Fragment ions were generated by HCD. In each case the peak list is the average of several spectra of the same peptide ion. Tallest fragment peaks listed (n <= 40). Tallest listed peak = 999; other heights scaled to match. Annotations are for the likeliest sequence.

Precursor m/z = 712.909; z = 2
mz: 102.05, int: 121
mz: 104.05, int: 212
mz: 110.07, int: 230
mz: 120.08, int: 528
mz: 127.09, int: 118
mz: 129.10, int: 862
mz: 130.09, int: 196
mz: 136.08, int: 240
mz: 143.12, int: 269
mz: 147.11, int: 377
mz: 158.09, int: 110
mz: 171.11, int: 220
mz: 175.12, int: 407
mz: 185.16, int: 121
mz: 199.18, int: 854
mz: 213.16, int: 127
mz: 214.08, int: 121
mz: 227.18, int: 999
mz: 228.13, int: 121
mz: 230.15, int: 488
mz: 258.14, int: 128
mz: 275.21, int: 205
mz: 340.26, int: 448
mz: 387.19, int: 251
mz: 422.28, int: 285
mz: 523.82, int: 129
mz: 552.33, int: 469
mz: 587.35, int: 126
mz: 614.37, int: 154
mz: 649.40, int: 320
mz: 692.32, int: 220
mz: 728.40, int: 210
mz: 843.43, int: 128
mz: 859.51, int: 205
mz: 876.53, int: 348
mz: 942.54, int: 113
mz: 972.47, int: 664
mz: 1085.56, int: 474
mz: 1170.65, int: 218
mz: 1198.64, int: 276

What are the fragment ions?
175.12 = y1 +R, 728.40 = y6, 843.43 = y7 +D, 972.47 = y8 +E, 1085.56 = y9 +I, 1198.64 = y10 +L, 227.18 = b2 +LL, 340.26 = b3 +L, 158.09 = y1-NH3, 199.18 = a2, 102.05 = E immonium

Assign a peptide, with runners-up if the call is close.
#1 LLLIEDNPLTQR (0.99)

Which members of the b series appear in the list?
b2 and b3.